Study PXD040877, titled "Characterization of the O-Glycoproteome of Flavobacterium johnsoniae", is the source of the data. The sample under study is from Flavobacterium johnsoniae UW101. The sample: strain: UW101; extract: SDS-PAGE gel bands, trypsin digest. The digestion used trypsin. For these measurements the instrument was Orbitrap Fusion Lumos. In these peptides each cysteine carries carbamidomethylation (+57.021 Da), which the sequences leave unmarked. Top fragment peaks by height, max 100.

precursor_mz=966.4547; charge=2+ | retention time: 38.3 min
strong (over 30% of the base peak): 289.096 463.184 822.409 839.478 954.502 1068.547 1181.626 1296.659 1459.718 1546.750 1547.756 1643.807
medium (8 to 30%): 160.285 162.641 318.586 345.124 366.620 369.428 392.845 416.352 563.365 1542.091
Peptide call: GACPSYDLNDFELFRK
Probability: 0.99
Alternative assignments: none found
Modifications: only the fixed ones
Elemental formula: C86H126N22O27S
Theoretical neutral mass: 1930.8883 Da
Precursor error: +3.4 ppm
Intensity explained: 83%
Cleavages seen: 9 of 15
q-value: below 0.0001
Protein: PfkB domain protein (Fjoh_4043, A5FCM4)
Residues the ladder does not order: G1-C3, F11-E12, L13-K16
Fragment ions: 289.096 = b3, 345.124 = int. CPS, 463.184 = int. PSYD, 563.365 = y4, 822.409 = y13^2, 839.478 = y6, 954.502 = y7, 1068.547 = y8, 1181.626 = y9, 1296.659 = y10, 1459.718 = y11, 1546.750 = y12, 1547.756 = y12 13C, 1643.807 = y13